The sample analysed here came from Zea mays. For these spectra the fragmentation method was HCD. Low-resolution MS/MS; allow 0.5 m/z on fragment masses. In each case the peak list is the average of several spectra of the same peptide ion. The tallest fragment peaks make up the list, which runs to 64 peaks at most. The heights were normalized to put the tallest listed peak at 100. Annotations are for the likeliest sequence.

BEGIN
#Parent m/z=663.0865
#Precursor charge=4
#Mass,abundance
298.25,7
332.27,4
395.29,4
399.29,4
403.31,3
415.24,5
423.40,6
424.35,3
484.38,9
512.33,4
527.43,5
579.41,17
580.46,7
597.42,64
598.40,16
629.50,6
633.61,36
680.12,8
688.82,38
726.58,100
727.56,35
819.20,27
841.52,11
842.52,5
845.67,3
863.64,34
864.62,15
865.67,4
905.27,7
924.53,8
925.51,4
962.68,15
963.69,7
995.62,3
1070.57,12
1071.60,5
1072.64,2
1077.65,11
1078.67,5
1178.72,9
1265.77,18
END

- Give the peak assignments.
  b4-18 395.29; y3-18 399.29; b6-18 579.41; b6-18 isotope 580.46; b6 597.42; b6 isotope 598.40; y5 629.50; y11^2 633.61; y6 726.58; y6 isotope 727.56; y14^2 819.20; b8 841.52; b8 isotope 842.52; y7 863.64; y7 isotope 864.62; y16^2 905.27; b9-18 924.53; b9-18 isotope 925.51; y8 962.68; y8 isotope 963.69; b10-18 995.62; b11 1070.57; b11 isotope 1071.60; y9 1077.65; y9 isotope 1078.67; y10 1178.72; y11 1265.77

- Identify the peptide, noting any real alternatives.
  GHSMLAPFTAGWQSTDVHPLVIER
How sure: almost certain

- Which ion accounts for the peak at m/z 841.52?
  The peak at m/z 841.52 is the ion b8, which here means the first 8 residues (GHSMLAPF), charge 1+.

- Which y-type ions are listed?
  y5, y6, y7, y8, y9, y10, y11, y14 and y16.

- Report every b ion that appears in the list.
  b6, b8 and b11.